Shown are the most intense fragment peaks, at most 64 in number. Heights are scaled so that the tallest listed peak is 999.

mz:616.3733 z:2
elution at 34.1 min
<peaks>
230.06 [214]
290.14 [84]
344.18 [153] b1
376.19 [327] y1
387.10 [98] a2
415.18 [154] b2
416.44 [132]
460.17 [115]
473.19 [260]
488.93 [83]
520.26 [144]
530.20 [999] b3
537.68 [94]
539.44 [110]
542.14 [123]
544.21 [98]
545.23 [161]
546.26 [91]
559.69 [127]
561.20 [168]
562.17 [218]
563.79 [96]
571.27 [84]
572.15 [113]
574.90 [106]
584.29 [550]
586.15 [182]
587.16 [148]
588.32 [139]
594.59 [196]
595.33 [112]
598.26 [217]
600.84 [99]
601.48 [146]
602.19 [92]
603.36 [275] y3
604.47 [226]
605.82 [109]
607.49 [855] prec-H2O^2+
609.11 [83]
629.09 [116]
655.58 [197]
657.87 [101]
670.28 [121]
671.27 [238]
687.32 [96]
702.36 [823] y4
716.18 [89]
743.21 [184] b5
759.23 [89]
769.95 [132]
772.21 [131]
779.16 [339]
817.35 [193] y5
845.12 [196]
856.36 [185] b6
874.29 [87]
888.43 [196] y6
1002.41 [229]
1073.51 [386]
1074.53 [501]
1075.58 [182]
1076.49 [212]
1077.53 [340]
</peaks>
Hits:
1. [TMT6plex]-NADVNLK[TMT6plex], very high
Molecular formula: C48[13C]8H96N12[15N]2O16
Calculated monoisotopic mass: 1230.7338 Da
Error: -1.4 ppm
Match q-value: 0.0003
From protein: Ankyrin repeat domain 22 (ANKRD22, A0A4X1V4U4)
Position in protein: 63-69
Protein's organism: Sus scrofa
Order not fixed by the main ion series: none

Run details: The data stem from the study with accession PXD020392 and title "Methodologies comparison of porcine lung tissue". The sample derives from Sus scrofa domesticus. Experimental condition: material: lung tissue; tmt mix: control and hydrogen sulfide inhalation lung samples; fraction: fraction 4. Protease: trypsin. How were the spectra acquired? On Orbitrap Fusion Lumos, using CID. MS2 resolution: low (0.5 m/z tolerance).